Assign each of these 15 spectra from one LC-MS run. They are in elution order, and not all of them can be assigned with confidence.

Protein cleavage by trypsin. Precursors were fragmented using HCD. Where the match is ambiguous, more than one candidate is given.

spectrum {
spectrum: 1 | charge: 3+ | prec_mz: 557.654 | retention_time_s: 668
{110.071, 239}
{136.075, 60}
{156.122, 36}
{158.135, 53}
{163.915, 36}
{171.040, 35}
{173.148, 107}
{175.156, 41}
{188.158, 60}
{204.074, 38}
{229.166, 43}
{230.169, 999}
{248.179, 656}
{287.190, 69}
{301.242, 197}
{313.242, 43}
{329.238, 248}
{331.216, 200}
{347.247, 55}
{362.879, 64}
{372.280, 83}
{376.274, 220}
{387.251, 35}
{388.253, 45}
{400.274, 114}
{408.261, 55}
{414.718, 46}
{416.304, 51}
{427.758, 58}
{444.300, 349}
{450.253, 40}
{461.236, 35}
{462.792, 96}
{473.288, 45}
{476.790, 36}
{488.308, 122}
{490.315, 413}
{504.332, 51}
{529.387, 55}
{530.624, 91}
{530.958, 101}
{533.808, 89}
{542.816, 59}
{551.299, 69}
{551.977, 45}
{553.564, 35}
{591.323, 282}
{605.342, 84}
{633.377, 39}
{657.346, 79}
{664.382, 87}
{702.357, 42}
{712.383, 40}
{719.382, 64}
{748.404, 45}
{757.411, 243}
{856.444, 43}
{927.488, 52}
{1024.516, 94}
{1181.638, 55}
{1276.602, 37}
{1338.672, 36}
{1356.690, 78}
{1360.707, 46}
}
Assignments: nothing assigned
Proposed peptide: no peptide assigned
Neutral mass: 1669.940 Da

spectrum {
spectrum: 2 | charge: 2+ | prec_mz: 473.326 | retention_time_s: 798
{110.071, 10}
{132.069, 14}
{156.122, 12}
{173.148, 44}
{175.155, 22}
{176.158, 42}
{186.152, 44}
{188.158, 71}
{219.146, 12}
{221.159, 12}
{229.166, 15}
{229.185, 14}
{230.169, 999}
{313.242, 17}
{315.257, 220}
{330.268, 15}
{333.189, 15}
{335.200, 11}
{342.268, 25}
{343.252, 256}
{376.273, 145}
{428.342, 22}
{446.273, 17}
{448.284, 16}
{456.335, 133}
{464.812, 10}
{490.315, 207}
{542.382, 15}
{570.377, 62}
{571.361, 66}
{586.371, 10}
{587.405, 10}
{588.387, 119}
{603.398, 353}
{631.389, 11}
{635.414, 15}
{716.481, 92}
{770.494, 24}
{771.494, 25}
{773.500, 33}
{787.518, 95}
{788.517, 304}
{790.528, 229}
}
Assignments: nothing assigned
Proposed peptide: no reliable match
Neutral mass: 944.637 Da

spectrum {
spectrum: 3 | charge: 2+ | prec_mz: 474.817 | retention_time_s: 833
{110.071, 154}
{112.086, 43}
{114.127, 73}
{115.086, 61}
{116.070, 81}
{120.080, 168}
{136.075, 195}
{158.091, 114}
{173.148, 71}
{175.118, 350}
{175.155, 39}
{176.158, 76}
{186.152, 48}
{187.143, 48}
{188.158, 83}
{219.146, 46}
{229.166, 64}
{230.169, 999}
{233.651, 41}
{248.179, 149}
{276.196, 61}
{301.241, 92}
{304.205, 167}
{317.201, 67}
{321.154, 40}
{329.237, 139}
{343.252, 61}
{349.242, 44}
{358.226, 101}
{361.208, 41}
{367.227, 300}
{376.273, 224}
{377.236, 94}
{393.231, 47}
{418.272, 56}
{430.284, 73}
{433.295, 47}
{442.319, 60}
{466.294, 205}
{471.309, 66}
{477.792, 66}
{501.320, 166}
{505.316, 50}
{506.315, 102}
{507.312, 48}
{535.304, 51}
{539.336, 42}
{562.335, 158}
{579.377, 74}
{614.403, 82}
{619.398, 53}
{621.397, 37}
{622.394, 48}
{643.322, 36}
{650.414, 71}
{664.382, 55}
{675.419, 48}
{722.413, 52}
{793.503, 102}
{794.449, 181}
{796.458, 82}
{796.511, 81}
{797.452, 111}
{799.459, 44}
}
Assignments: nothing assigned
Proposed peptide: unassigned
Neutral mass: 947.619 Da

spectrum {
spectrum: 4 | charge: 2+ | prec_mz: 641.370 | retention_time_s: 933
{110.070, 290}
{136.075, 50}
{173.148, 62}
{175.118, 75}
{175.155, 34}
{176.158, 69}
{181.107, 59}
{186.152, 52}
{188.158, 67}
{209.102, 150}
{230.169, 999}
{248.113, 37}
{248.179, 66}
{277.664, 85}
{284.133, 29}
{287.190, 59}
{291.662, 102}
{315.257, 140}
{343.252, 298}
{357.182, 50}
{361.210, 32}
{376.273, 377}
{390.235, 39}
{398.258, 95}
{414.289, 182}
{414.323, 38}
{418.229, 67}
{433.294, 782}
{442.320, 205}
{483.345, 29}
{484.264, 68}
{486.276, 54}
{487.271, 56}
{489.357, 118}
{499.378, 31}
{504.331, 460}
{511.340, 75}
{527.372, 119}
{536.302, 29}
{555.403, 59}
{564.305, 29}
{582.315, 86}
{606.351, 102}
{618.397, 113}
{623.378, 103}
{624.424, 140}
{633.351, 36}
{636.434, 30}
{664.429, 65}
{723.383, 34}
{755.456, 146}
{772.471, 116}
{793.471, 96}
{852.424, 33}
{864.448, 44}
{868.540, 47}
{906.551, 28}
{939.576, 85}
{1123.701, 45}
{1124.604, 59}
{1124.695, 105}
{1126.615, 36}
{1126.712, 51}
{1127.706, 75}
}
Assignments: 376.273 (y1 +K(+229.16)); 536.302 (y2 +C(+57.02)); 287.190 (b1 +(+229.16)-G); 633.351 (b4 +QAF); 230.169 (intact tag)
Proposed peptide: (+229.16)-GQAFLC(+57.02)K(+229.16) (low, 40%)
Neutral mass: 1280.725 Da

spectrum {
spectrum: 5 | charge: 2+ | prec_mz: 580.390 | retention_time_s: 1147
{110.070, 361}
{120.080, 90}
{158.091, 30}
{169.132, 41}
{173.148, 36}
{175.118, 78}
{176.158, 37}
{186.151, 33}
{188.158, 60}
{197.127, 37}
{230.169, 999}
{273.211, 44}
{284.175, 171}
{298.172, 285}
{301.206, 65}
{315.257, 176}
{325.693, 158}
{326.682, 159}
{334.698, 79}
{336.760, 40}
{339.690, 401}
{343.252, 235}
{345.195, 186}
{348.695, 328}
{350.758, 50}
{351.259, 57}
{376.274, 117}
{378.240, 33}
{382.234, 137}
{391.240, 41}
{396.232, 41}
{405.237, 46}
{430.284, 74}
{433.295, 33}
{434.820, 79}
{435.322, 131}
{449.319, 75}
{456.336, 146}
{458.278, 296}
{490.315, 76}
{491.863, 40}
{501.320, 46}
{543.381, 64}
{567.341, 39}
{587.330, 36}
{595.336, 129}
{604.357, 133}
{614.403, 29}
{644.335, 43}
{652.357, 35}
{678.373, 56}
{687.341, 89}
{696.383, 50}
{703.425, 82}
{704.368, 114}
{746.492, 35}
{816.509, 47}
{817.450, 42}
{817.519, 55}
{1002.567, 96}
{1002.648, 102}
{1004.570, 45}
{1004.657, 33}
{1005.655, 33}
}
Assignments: 376.274 (y1 +K(+229.16)); 433.295 (y2 +G); 746.492 (y5 +SLI); 301.206 (b1 +(+229.16)-A); 501.320 (b3 +LS); 614.403 (b4 +L); 273.211 (a1); 230.169 (intact tag)
Proposed peptide: (+229.16)-ALSLIGK(+229.16) (very low, 35%); alternatively (+229.16)-AISILGK(+229.16) (very low, 35%); alternatively (+229.16)-AISLLGK(+229.16) (very low, 5%)
Neutral mass: 1158.765 Da

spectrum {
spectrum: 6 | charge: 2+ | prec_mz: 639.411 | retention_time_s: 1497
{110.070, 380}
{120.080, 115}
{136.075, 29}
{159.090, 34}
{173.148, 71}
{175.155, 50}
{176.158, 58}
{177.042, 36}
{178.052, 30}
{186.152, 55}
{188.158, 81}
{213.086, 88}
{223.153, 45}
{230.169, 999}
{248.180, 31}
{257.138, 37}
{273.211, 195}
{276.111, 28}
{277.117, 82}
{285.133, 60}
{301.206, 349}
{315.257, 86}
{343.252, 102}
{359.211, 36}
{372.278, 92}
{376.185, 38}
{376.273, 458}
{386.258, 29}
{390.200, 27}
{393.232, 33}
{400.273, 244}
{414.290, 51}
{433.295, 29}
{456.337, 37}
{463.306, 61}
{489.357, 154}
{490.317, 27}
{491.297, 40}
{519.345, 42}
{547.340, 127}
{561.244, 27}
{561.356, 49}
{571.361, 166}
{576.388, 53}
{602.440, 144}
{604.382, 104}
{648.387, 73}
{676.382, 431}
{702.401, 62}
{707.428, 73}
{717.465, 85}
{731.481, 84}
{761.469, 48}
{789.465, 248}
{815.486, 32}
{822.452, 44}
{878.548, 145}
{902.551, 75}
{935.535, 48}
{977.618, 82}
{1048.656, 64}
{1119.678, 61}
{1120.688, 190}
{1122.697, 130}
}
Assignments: 376.273 (y1 +K(+229.16)); 489.357 (y2 +L); 602.440 (y3 +L); 731.481 (y4 +E); 878.548 (y5 +F); 977.618 (y6 +V); 301.206 (b1 +(+229.16)-A); 400.273 (b2 +V); 547.340 (b3 +F); 676.382 (b4 +E); 789.465 (b5 +L); 902.551 (b6 +L); 273.211 (a1); 372.278 (a2); 519.345 (a3); 648.387 (a4); 761.469 (a5); 277.117 (internal-FE); 376.185 (internal-VFE); 390.200 (internal-FEL); 120.080 (immonium F); 230.169 (intact tag)
Proposed peptide: (+229.16)-AVFELLK(+229.16) (fairly high, 85%)
Theoretical neutral mass: 1276.8161 Da
Neutral mass: 1276.807 Da

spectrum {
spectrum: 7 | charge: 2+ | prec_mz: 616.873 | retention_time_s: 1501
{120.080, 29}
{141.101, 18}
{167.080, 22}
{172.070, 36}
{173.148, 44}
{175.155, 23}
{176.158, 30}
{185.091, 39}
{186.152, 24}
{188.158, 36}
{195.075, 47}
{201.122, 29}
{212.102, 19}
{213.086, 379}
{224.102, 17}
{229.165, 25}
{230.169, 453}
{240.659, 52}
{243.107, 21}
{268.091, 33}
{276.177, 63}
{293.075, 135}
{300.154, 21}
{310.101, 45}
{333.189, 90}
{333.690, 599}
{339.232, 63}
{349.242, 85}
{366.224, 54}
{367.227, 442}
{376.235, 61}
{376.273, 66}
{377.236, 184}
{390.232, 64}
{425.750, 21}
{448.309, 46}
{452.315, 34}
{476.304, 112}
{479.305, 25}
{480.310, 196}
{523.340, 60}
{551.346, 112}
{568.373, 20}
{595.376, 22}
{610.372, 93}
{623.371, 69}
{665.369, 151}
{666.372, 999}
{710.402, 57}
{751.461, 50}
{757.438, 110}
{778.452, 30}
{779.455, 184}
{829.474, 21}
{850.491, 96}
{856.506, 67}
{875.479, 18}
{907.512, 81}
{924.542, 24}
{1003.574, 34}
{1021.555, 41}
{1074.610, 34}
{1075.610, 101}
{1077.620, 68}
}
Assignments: nothing assigned
Proposed peptide: no confident match
Neutral mass: 1231.731 Da

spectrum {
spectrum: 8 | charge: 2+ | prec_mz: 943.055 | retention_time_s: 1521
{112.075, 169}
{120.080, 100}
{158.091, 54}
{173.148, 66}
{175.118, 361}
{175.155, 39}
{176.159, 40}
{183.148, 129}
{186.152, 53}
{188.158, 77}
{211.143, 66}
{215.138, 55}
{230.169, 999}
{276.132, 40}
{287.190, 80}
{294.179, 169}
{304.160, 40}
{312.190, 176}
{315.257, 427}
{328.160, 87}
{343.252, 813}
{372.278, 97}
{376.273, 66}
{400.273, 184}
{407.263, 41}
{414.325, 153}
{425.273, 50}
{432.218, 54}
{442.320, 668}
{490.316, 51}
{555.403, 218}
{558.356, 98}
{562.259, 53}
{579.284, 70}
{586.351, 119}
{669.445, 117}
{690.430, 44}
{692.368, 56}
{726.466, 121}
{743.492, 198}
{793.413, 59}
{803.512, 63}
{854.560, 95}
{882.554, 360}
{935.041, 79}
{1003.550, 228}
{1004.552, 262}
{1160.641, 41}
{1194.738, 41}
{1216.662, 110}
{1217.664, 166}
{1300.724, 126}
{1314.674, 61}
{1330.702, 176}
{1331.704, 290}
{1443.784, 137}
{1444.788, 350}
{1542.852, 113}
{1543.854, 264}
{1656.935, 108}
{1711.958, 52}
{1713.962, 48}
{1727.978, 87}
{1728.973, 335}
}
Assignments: nothing assigned
Proposed peptide: no peptide assigned
Neutral mass: 1884.095 Da

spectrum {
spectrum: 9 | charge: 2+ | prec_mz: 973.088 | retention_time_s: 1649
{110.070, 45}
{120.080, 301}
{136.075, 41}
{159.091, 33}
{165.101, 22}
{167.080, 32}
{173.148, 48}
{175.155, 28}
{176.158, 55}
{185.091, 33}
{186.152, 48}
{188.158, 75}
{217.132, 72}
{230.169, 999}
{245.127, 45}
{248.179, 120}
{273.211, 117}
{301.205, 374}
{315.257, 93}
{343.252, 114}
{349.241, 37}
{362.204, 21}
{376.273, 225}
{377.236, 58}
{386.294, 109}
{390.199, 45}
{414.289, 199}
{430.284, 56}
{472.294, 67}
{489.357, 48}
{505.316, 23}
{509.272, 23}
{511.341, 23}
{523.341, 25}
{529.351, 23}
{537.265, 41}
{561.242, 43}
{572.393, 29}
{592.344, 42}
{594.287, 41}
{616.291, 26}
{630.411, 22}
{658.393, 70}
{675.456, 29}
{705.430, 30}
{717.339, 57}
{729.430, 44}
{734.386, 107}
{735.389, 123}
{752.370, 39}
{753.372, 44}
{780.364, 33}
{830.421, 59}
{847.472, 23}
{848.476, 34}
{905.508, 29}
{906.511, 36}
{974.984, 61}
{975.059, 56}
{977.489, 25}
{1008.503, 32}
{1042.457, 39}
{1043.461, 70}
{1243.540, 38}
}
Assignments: nothing assigned
Proposed peptide: no confident match
Neutral mass: 1944.161 Da

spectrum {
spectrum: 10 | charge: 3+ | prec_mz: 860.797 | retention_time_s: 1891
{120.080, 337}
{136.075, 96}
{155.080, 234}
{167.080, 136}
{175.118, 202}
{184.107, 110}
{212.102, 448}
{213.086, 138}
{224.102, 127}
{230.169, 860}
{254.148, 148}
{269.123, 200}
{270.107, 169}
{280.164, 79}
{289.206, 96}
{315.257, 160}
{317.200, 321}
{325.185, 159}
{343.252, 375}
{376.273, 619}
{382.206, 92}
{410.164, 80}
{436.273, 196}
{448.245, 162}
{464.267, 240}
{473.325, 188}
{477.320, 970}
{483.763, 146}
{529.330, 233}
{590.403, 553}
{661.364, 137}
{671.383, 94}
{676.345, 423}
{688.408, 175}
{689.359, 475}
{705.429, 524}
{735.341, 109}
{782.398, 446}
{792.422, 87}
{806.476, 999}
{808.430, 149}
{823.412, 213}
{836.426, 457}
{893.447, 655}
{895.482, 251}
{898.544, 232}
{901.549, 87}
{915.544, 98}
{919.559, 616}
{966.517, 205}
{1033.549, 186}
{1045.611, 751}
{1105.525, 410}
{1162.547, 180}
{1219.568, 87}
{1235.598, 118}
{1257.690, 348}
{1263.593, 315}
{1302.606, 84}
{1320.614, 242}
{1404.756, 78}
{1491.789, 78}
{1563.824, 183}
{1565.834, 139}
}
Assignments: nothing assigned
Proposed peptide: no confident match
Neutral mass: 2579.369 Da

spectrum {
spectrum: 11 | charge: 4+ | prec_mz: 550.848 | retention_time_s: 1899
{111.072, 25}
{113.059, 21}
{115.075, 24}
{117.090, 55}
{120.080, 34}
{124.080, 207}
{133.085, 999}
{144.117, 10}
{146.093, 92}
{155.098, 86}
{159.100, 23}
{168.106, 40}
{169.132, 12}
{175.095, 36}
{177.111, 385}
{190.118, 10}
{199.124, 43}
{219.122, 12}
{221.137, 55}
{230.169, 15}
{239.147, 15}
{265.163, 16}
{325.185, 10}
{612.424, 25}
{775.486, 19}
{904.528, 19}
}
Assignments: nothing assigned
Proposed peptide: no confident match
Neutral mass: 2199.363 Da

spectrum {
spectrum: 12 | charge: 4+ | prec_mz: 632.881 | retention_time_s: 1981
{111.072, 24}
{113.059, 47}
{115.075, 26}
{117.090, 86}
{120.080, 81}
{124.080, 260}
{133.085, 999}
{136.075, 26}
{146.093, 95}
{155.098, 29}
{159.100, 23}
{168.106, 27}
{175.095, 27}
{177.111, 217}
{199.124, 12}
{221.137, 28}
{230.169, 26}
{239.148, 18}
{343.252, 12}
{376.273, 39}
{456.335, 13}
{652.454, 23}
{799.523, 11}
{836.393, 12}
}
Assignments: nothing assigned
Proposed peptide: no reliable match
Neutral mass: 2527.495 Da

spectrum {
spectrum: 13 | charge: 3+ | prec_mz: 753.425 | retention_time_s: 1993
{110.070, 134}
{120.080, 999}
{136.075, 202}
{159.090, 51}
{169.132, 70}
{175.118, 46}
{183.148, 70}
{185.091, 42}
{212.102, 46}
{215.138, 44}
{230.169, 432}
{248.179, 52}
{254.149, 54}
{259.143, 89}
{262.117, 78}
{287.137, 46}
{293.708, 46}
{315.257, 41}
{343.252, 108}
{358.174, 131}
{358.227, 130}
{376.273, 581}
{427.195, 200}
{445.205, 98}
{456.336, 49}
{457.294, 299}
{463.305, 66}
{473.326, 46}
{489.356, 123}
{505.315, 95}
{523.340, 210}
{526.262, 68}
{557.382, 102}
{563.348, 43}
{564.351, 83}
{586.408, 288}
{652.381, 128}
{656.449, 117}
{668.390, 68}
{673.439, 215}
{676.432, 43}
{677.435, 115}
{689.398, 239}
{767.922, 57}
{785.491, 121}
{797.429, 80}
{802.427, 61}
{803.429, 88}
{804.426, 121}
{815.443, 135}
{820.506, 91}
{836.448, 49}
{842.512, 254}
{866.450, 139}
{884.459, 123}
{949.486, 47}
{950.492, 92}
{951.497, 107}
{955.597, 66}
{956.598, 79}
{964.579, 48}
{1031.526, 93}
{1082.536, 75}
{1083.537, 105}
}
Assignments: nothing assigned
Proposed peptide: no confident match
Neutral mass: 2257.253 Da

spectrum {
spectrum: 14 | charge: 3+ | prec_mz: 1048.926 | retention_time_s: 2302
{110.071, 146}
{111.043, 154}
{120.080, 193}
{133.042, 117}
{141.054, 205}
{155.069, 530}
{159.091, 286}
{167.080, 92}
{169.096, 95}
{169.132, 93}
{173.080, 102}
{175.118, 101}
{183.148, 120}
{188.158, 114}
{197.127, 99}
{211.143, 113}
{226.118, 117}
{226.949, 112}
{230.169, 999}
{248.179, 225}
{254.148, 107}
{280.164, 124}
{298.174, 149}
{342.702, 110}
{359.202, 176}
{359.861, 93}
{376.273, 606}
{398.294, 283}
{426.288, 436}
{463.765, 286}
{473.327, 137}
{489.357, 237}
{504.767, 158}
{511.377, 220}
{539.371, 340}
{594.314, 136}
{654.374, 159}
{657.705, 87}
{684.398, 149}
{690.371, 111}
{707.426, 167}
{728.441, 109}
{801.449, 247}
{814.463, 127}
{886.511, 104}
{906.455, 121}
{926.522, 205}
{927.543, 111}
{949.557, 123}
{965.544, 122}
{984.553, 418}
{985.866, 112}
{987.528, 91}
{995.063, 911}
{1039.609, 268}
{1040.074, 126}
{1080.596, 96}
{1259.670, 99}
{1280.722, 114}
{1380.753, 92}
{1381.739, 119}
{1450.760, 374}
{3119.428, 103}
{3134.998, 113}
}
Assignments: 376.273 (y1 +K(+229.16)); 814.463 (y5); 927.543 (y6 +L); 1280.722 (y9 +PQQ); 684.398 (b4); 342.702 (b4++); 926.522 (b6 +IE); 463.765 (b6++); 1039.609 (b7 +L); 110.071 (immonium H); 120.080 (immonium F); 230.169 (intact tag)
Proposed peptide: (+229.16)-AHVFIELPLSISGVATPQQLFFSGK(+229.16) (fairly high, 90%)
Theoretical neutral mass: 3143.7789 Da
Neutral mass: 3143.756 Da

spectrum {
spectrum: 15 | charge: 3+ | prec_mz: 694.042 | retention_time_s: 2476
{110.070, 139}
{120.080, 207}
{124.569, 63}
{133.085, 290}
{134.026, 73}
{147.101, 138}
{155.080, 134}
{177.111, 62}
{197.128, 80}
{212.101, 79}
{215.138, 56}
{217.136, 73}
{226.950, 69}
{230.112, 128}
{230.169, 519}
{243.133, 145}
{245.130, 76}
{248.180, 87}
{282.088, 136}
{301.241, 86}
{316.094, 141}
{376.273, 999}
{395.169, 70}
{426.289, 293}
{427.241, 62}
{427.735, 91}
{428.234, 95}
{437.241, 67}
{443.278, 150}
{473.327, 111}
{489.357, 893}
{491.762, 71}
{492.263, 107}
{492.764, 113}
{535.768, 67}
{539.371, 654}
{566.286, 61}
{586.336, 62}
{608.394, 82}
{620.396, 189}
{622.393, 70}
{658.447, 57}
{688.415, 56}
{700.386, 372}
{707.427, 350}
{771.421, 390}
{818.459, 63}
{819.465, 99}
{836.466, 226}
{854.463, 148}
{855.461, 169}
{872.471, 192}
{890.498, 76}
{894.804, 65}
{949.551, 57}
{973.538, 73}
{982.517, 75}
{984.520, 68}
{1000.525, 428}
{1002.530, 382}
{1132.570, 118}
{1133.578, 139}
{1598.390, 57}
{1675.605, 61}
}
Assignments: nothing assigned
Proposed peptide: no confident match
Neutral mass: 2079.104 Da